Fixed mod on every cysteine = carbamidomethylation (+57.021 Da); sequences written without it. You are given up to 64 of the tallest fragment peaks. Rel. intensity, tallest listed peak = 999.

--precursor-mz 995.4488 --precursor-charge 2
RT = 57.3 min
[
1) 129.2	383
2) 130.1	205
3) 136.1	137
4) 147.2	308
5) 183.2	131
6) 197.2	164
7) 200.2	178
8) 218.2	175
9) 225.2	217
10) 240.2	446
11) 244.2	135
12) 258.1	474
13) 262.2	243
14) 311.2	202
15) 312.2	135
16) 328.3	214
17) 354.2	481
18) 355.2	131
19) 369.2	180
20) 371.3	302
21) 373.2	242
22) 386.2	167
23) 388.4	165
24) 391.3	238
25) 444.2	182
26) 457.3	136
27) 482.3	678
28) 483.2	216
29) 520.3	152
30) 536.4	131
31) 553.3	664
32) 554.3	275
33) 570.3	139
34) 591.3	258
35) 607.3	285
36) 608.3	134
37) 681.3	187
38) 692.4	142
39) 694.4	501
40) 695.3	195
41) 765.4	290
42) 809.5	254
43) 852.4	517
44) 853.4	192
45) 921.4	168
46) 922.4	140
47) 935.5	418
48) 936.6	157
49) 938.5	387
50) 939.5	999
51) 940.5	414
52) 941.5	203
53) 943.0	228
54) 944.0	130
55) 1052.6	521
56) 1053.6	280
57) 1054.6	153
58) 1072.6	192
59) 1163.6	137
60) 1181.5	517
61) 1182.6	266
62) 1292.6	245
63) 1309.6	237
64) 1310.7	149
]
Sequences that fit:
* [Gln->pyro-Glu]-QLEQAQQELSSASSEEDK (prob. 0.99)
Theoretical neutral mass: 1988.8811 Da; Explained intensity: 69%; Backbone bonds with an ion: 16 of 17; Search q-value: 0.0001; Organism: Exaiptasia diaphana; Order taken from the database: Q1-L2
Explained peaks:
129.2,y1-H2O
147.2,y1
197.2,a2
225.2,b2
244.2,y2-H2O
262.2,y2
354.2,b3
355.2,b3 isotope
373.2,y3-H2O
391.3,y3
482.3,b4
483.2,b4 isotope
520.3,y4
536.4,b5-NH3
553.3,b5
554.3,b5 isotope
591.3,y11++
607.3,y5
608.3,y5 isotope
681.3,b6
694.4,y6
695.3,y6 isotope
765.4,y7
809.5,b7
852.4,y8
853.4,y8 isotope
921.4,b8-NH3 or y9-H2O
938.5,b8
939.5,y9
940.5,y9 isotope
1052.6,y10
1053.6,y10 isotope
1163.6,y11-H2O
1181.5,y11
1182.6,y11 isotope
1292.6,y12-NH3
1309.6,y12
1310.7,y12 isotope

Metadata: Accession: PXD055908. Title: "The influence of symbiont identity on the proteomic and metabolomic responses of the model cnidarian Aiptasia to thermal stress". Organism: Exaiptasia diaphana. Host fraction separated from symbionts by centrifugation, freeze-dried; proteins from metabolite-extraction pellet by filter-aided prep (SDC, reduction, alkylation, trypsin), C18 desalting; nanoLC C18 gradient, Orbitrap Fusion Lumos DDA top-20 HCD, ion-trap MS2. Sample conditions: material: host tissue fraction (symbionts removed). Protease used: trypsin. Mass spectrometer: Orbitrap Fusion Lumos. Fragmentation method: HCD. Low-resolution MS/MS; allow 0.5 m/z on fragment masses.